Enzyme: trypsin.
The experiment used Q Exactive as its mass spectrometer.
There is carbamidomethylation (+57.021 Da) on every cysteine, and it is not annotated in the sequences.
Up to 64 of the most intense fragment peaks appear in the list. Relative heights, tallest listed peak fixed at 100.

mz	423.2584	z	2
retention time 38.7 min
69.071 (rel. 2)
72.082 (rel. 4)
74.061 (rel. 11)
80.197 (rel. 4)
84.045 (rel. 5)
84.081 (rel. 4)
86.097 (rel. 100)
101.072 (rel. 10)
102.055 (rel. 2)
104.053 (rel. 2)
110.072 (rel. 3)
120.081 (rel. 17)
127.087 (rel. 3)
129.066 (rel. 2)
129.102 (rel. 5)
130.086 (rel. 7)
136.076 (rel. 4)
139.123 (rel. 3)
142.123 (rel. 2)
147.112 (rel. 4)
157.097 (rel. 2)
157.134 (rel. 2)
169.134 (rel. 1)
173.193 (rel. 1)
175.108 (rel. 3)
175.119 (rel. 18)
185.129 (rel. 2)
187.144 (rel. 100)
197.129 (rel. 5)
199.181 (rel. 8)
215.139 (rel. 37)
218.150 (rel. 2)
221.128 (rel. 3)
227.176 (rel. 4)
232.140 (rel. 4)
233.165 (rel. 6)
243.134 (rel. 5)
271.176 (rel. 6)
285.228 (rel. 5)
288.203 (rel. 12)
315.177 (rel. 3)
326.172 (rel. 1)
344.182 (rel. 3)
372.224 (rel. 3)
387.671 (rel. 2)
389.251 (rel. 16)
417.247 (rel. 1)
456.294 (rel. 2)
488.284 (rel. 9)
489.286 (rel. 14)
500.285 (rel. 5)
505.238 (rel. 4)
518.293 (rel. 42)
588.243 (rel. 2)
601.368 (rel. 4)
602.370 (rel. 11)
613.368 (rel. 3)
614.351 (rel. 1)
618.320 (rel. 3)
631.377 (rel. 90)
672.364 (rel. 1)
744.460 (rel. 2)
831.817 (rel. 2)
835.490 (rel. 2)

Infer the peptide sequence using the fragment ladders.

With m/z 423.2584 and charge 2+, the precursor has a neutral mass of 844.502 Da.

The y series goes from the C-terminus, and its starting value is water plus a proton (19.018):
y1 175.119: +156.101 = R
y2 288.203: +113.084 = L/I
y3 389.251: +101.048 = T
y4 518.293: +129.042 = E
y5 631.377: +113.084 = L/I
y6 744.460: +113.083 = L/I
Difference between MH+ and the last y ion: 101.05 = T

The peptide TLIETIR is the match, with a theoretical mass of 844.502 Da. These steps cannot tell L from I.

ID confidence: 99%
Labelled peaks: y1 = 175.119 | y2 = 288.203 | y3 = 389.251 | y4 = 518.293 | y5 = 631.377 | y6 = 744.460 | b2 = 215.139 | y2-NH3 = 271.176 | y3-NH3 = 372.224 | y4-H2O = 500.285 | y5-H2O = 613.368 | y5-NH3 = 614.351 | b2-H2O = 197.129 | a1 = 74.061 | a2 = 187.144 | internal LI-CO = 199.181 | internal LI = 227.176 | internal IE = 243.134 | internal IET-H2O = 326.172 | internal IET = 344.182 | E-H2O immonium = 84.045 | L/I immonium = 86.097 | E immonium = 102.055